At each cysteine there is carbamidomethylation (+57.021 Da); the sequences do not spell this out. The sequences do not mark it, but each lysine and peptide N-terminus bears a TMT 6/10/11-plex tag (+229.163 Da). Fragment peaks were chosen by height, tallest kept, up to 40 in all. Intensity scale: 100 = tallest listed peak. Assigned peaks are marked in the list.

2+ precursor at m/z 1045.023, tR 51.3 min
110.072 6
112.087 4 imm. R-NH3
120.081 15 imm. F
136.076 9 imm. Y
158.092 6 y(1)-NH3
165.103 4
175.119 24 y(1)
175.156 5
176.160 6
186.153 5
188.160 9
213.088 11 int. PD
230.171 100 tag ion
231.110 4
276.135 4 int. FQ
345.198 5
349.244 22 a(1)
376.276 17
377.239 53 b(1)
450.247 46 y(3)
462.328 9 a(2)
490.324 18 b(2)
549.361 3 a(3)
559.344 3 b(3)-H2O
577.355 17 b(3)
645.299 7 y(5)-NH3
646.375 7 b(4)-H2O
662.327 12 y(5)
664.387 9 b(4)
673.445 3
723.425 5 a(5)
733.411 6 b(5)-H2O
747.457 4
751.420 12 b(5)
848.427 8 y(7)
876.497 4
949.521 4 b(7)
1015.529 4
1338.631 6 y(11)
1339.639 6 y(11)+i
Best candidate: FISSSPTYESVPDFQR
Probability correct: 0.99
Calculated mass: 2088.0367 Da | Explained intensity: 85% | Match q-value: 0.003 | Taxon: Mus musculus | Measured neutral mass: 2088.031 Da | Specificity: one end was not made by the enzyme

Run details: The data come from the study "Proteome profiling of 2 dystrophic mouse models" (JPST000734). organism=Mus musculus. Peptides were generated by digestion with trypsin. Fragmentation by HCD; spectra measured on Q Exactive.